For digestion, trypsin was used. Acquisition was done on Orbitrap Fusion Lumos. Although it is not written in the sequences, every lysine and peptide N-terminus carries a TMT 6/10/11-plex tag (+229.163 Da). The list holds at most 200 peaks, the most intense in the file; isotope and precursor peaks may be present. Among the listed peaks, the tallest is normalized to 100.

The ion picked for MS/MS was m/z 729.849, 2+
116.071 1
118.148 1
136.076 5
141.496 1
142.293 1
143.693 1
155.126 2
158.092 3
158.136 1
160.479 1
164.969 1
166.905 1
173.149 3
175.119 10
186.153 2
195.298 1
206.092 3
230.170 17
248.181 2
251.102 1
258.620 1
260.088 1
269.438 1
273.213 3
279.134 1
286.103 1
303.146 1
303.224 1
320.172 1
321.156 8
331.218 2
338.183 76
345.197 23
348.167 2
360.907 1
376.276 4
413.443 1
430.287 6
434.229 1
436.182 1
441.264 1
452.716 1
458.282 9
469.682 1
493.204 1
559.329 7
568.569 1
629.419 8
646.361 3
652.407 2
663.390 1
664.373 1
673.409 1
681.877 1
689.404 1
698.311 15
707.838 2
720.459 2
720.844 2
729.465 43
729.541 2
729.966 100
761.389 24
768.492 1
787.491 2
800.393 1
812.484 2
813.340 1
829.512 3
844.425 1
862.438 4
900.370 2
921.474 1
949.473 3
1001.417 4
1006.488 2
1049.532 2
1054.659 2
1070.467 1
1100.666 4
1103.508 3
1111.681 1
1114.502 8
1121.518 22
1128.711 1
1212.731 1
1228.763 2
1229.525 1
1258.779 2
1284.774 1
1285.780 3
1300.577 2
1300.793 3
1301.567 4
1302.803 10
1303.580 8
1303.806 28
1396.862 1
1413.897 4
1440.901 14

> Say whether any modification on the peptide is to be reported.
No, none.

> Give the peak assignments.
imm(Y) = 136.08, y1-NH3 = 158.09, y1 = 175.12, whole tag = 230.17, int. SGD = 260.09, y2-H2O = 320.17, y2-NH3 = 321.16, y2 = 338.18, b1 = 345.20, a2 = 430.29, y3-NH3 = 436.18, b2 = 458.28, y4-NH3 = 493.20, b3 = 559.33, b4 = 646.36, y6 = 698.31, prec-H2O++ = 720.84, b5 = 761.39, y7 = 813.34, b6-H2O = 844.43, b6 = 862.44, y8 = 900.37, a7 = 921.47, b7 = 949.47, y9 = 1001.42, b8 = 1006.49, b9-H2O = 1103.51, y10 = 1114.50, b9 = 1121.52

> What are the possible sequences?
DITSDTSGDYR
Probability: 0.99
Not ruled out: none found

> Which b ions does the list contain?
b1, b2, b3, b4, b5, b6, b7, b8 and b9.

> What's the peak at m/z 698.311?
The signal at m/z 698.311 corresponds to y6, namely the last 6 residues (TSGDYR), charge 1+.

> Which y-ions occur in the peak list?
y1, y2, y6, y7, y8, y9 and y10.

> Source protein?
Annexin (A0A8C0Q5K3), residues 189 to 199; number of other genes with the same peptide: 1.